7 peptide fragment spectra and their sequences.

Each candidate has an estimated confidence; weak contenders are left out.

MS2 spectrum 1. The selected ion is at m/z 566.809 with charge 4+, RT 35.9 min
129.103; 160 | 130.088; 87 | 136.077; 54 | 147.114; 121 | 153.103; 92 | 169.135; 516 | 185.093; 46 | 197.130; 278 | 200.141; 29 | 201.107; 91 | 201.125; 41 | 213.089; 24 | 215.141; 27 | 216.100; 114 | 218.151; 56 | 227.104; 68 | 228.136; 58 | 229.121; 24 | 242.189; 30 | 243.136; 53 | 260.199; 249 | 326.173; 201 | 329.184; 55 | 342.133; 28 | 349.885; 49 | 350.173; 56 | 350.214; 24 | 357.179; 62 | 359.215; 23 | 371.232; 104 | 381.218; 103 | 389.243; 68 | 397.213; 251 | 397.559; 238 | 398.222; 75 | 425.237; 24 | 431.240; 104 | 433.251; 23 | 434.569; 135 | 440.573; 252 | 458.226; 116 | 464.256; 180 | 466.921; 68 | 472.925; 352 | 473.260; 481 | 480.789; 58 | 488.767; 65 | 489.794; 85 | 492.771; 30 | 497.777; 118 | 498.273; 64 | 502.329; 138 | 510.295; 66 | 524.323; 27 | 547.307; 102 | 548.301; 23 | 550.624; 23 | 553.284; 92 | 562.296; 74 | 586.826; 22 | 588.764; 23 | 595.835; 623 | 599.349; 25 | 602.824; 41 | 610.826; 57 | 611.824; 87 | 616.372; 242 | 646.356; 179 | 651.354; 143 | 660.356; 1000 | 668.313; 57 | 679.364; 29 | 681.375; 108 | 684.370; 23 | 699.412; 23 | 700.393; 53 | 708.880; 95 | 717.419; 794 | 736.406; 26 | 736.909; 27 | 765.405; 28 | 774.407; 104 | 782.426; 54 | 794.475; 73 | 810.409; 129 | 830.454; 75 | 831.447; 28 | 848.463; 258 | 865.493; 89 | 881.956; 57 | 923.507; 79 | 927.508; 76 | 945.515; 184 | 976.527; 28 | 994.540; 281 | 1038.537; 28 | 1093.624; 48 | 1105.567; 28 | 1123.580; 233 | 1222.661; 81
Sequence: PVEAIKRPSPDEPMTNLELK
Est. probability: 99%
Intensity explained: 71% | Cleavages seen: 14 of 19 | Protein's organism: Homo sapiens
Explained peaks:
mz,ion
129.103,y1-H2O+
130.088,y1-NH3+
147.114,y1+
169.135,a2+
185.093,int(PS)
197.130,b2+
200.141,int(NL-CO)
201.125,int(VE-CO)
213.089,int(PD)
215.141,int(LE-CO)
216.100,int(TN)
227.104,int(EP)
228.136,int(NL)
229.121,int(VE)
242.189,y2-H2O+
243.136,int(LE)
260.199,y2+
326.173,b3+
329.184,int(TNL)
342.133,int(PDE)
357.179,int(NLE)
359.215,y6++
371.232,y3-H2O+
389.243,y3+
397.213,b4+
397.559,b11+++
440.573,b12+++
458.226,int(TNLE)
464.256,y8-H2O++
472.925,b13+++
473.260,y8++
480.789,b9-H2O++
489.794,b9++
502.329,y4+
510.295,b5+
586.826,b11-H2O++
595.835,b11++
599.349,y5-NH3+
616.372,y5+
651.354,b12-H2O++
660.356,b12++
699.412,y6-H2O+
700.393,y6-NH3+
708.880,b13++
717.419,y6+
765.405,b14-H2O++
774.407,b14++
830.454,y7-H2O+
848.463,y7+
881.956,b16++
927.508,y8-H2O+
945.515,y8+

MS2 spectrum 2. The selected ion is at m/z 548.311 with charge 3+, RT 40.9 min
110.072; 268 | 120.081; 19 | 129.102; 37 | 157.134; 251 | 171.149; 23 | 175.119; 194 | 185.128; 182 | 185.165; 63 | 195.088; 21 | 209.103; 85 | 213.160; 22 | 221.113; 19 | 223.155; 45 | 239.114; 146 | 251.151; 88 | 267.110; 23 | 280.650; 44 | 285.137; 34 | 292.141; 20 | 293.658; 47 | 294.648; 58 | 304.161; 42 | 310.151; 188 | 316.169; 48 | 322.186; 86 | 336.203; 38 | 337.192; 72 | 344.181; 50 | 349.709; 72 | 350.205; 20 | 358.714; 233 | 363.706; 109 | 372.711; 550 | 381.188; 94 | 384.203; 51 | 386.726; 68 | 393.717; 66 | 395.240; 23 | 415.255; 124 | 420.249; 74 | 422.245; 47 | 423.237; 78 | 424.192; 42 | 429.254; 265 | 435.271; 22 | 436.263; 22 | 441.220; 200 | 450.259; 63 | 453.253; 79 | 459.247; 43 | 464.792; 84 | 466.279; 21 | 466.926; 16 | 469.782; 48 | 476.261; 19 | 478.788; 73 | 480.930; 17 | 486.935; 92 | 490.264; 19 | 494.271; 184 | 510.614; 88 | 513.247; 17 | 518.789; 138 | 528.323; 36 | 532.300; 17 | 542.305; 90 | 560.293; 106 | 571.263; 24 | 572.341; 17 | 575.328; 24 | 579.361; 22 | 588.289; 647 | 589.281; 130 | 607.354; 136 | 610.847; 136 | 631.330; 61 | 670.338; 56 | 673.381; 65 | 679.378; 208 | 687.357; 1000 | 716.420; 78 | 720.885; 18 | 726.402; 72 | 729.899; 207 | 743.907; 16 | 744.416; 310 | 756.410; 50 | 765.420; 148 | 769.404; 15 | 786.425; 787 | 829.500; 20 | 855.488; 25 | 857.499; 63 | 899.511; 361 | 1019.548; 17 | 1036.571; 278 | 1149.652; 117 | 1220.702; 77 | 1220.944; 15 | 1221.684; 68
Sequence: LATHAIHLVVFHER
Est. probability: 99%
Intensity explained: 84% | Cleavages seen: 13 of 13 | Protein's organism: Homo sapiens
Explained peaks:
mz,ion
110.072,Imm-H
120.081,Imm-F
157.134,a2+
175.119,y1+
185.128,b2+
185.165,int(LV-CO)
209.103,int(HA)
213.160,int(LV)
221.113,y3++
223.155,int(IH-CO)
239.114,int(TH)
251.151,int(IH)
267.110,int(HE)
285.137,int(FH)
292.141,int(ATH-H2O)
294.648,y4++
304.161,y2+
310.151,int(ATH)
322.186,int(HAI)
344.181,y5++
363.706,b7-H2O++
372.711,b7++
381.188,int(ATHA)
384.203,int(VFH)
393.717,y6++
395.240,a4+
420.249,b8-H2O++
423.237,b4+
424.192,y3-NH3+
429.254,b8++
435.271,int(AIHL)
441.220,y3+
450.259,y7++
453.253,y11+++
459.247,int(HAIH)
466.279,a5+
469.782,b9-H2O++
476.261,b5-H2O+
478.788,b9++
486.935,y12+++
494.271,b5+
510.614,y13+++
513.247,int(VFHE)
518.789,y8++
528.323,b10++
542.305,precursor-H2O+++
571.263,y4-NH3+
575.328,y9++
579.361,a6+
588.289,y4+
607.354,b6+
610.847,y10++
679.378,y11++
687.357,y5+
716.420,a7+
726.402,b7-H2O+
729.899,y12++
744.416,b7+
756.410,y13-H2O++
765.420,y13++
769.404,y6-NH3+
786.425,y6+
829.500,a8+
857.499,b8+
899.511,y7+
1019.548,y8-NH3+
1036.571,y8+
1149.652,y9+

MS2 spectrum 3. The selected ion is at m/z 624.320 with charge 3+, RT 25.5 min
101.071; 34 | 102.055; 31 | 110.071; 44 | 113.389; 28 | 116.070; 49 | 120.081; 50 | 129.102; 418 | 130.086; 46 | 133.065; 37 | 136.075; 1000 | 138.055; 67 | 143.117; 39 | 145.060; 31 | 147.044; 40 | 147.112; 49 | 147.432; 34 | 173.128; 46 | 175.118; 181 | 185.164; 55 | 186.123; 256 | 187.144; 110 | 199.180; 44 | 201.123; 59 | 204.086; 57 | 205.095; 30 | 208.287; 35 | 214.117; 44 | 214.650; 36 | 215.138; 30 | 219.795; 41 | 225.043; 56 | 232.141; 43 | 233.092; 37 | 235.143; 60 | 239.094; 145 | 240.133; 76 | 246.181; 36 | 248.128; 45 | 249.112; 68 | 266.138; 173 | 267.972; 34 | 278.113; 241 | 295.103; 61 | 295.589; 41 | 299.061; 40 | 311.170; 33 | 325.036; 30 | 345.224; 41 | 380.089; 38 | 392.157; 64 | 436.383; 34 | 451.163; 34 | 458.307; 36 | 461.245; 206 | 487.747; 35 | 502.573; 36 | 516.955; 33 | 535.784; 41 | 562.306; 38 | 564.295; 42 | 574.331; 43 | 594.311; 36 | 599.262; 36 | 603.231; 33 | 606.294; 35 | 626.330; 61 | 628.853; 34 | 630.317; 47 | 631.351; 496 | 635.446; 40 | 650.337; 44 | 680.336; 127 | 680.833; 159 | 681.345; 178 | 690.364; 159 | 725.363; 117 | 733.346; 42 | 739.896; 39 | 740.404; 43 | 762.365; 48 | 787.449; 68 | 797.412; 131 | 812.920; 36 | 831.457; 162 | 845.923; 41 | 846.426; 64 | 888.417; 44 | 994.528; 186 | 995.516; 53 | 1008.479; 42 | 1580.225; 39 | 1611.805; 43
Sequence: YNNVEAGKYTVGLGQTR isolated at M+1
Est. probability: 90%
Intensity explained: 38% | Cleavages seen: 9 of 16 | Protein's organism: Homo sapiens
Explained peaks:
mz,ion
101.071,Imm-Q
102.055,Imm-E
136.075,Imm-Y
175.118,y1+
278.113,b2+
392.157,b3+
461.245,y4+
574.331,y5+
631.351,y6+
690.364,y13++
739.896,y14++
740.404,y14++ M+1
831.457,y8+
994.528,y9+

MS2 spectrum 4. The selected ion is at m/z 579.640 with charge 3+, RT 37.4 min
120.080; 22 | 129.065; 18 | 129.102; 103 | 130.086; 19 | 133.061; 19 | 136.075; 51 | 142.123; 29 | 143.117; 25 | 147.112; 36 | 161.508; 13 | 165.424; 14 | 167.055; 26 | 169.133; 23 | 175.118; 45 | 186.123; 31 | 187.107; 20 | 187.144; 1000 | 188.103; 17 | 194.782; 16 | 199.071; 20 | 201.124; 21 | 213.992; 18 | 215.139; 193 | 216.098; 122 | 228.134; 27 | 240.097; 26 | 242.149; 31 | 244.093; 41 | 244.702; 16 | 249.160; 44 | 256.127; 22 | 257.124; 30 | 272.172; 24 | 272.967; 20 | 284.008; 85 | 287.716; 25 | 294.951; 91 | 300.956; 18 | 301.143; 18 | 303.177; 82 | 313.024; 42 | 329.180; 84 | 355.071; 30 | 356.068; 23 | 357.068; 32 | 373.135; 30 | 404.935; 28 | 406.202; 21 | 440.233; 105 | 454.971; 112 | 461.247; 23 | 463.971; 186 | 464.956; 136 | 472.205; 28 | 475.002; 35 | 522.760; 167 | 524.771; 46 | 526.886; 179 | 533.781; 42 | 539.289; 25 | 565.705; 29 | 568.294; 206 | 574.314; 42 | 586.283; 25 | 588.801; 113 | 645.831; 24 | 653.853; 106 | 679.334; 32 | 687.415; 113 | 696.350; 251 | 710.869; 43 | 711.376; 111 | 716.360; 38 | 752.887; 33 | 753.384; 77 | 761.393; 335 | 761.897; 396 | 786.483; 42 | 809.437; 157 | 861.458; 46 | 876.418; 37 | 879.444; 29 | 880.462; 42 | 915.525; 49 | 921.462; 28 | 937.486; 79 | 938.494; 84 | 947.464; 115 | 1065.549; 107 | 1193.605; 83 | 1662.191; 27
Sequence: TITN(deam)LQQQIQQHQR
Est. probability: 85%
Lower-ranked matches: TITNLQQQIQQHQR isolated at M+1 - 10%
The 1 Da shift has two readings: isotope or deamidation.
Intensity explained: 50% | Cleavages seen: 12 of 13 | Protein's organism: Homo sapiens
Explained peaks, assuming the first:
mz,ion
175.118,y1+
187.144,a2+
215.139,b2+
242.149,int(LQ)
257.124,int(QQ)
303.177,y2+
440.233,y3+
524.771,y8-NH3++
568.294,y4+
588.801,y9-NH3++
653.853,y10++
679.334,y5-NH3+
696.350,y5+
711.376,y11++
752.887,y12-H2O++
753.384,y12-NH3++
761.897,y12++
809.437,y6+
937.486,y7+
938.494,y7+ M+1
1065.549,y8+
1193.605,y9+

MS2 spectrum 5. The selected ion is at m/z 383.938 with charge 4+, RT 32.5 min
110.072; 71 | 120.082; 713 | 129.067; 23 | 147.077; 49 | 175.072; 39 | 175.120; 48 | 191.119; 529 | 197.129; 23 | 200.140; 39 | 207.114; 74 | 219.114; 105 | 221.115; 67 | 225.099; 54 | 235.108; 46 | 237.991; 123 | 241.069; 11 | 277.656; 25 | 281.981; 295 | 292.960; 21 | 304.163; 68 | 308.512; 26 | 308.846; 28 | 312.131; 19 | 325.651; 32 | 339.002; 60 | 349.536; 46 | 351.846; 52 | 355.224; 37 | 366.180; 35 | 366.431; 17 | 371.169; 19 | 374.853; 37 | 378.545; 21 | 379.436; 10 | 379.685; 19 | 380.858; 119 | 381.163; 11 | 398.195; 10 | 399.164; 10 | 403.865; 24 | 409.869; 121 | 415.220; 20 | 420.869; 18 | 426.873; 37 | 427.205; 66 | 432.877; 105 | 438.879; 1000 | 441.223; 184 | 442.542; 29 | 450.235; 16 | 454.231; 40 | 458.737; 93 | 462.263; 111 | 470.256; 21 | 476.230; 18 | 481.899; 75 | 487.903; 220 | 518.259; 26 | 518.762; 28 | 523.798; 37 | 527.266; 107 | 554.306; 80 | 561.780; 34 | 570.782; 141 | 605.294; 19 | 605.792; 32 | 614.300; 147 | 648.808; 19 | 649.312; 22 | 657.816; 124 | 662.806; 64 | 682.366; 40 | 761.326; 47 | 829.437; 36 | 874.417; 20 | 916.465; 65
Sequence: AFSSSHSFQIHER
Est. probability: 99%
Intensity explained: 75% | Cleavages seen: 12 of 12 | Protein's organism: Homo sapiens
Explained peaks:
mz,ion
110.072,Imm-H
120.082,Imm-F
147.077,int(SS-CO)
175.072,int(SS)
175.120,y1+
191.119,a2+
207.114,int(FS-CO)
219.114,b2+
221.115,y3++
225.099,int(SH)
235.108,int(FS)
277.656,y4++
304.163,y2+
312.131,int(SSH)
351.846,y8+++
366.180,y12++++
366.431,y12++++ M+1
379.436,precursor-H2O++++
379.685,precursor-NH3++++
380.858,y9+++
399.164,int(SSSH)
409.869,y10+++
415.220,y6++
438.879,y11+++
441.223,y3+
458.737,y7++
487.903,y12+++
518.259,y8-H2O++
518.762,y8-H2O++ M+1
527.266,y8++
554.306,y4+
561.780,y9-H2O++
570.782,y9++
605.294,y10-H2O++
605.792,y10-NH3++
614.300,y10++
648.808,y11-H2O++
649.312,y11-H2O++ M+1
657.816,y11++
682.366,y5+
829.437,y6+
916.465,y7+

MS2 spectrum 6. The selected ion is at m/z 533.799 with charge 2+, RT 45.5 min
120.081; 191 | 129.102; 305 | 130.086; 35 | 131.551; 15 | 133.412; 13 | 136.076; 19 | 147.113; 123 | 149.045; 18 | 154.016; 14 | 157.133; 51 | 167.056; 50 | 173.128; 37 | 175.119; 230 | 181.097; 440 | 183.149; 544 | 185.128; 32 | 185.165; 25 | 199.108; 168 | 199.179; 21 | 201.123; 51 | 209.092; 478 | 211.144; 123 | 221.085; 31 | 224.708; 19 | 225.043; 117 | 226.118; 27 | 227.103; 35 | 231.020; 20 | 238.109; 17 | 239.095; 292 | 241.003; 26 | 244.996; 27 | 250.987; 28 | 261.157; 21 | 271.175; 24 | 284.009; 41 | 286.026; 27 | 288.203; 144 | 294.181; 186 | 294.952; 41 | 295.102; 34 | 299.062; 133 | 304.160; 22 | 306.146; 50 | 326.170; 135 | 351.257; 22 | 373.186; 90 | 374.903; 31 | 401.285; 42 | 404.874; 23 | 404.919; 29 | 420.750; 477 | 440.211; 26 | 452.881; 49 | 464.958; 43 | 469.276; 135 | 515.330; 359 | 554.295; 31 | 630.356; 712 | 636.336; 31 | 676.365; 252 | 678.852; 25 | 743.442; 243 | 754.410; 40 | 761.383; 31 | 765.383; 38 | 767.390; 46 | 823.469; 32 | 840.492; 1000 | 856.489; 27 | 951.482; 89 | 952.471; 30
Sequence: Q(deam)PPIDNIIR
Est. probability: 99%
Intensity explained: 59% | Cleavages seen: 8 of 8 | Protein's organism: Homo sapiens
Explained peaks:
mz,ion
175.119,y1+
183.149,int(PI-CO)
199.108,a2+
209.092,b2-H2O+
211.144,int(PI)
227.103,b2+
271.175,y2-NH3+
288.203,y2+
306.146,b3-H2O+
326.170,int(PID)
401.285,y3+
420.750,y7++
440.211,int(PIDN)
469.276,y8++
515.330,y4+
630.356,y5+
743.442,y6+
761.383,b7-H2O+
823.469,y7-NH3+
840.492,y7+

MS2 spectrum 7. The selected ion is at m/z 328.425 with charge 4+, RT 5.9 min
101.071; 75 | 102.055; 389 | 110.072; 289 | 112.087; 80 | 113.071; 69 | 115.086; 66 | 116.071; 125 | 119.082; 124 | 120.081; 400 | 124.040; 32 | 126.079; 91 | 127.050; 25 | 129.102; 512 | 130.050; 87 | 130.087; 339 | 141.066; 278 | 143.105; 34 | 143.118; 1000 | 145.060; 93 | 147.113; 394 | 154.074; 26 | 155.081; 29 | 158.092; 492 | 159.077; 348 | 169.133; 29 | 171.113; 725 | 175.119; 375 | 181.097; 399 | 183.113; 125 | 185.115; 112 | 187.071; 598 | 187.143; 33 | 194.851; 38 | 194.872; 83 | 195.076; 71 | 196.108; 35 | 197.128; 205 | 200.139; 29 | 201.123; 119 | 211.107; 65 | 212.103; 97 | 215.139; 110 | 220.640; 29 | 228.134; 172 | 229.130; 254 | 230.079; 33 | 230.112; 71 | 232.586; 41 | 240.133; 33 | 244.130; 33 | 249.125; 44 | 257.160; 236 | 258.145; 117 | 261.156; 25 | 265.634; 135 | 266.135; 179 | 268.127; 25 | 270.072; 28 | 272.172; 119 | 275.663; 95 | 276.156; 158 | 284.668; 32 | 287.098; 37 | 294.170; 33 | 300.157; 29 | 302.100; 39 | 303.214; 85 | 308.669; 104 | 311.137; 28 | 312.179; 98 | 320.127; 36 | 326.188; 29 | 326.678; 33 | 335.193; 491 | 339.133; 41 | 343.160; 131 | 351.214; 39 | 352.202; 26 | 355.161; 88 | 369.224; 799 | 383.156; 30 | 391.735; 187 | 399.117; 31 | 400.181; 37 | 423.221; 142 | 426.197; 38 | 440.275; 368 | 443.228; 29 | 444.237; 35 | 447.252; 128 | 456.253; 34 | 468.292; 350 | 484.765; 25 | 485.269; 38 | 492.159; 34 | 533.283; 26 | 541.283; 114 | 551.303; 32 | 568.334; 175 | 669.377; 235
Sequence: LNN(deam)GEITQHRK
Est. probability: 98%
Intensity explained: 32% | Cleavages seen: 9 of 10 | Protein's organism: Homo sapiens
Explained peaks:
mz,ion
101.071,Imm-Q
102.055,Imm-E
110.072,Imm-H
112.087,Imm-R-NH3
129.102,y1-H2O+
130.087,y1-NH3+
147.113,y1+
200.139,a2+
211.107,b2-NH3+
220.640,y3++
228.134,b2+
276.156,y4-NH3++
284.668,y4++
287.098,int(NN(deam)G)
300.157,int(GEI)
302.100,int(N(deam)GE)
303.214,y2+
326.188,y5-H2O++
326.678,y5-NH3++
335.193,y5++
343.160,b3+
383.156,b4-NH3+
391.735,y6++
400.181,b4+
440.275,y3+
447.252,y7-H2O++
456.253,y7++
484.765,y8++
533.283,y9-H2O++
551.303,y4-NH3+
568.334,y4+
669.377,y5+

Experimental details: The sample derives from Homo sapiens. Digestion protease: trypsin. Fragmentation mode: HCD.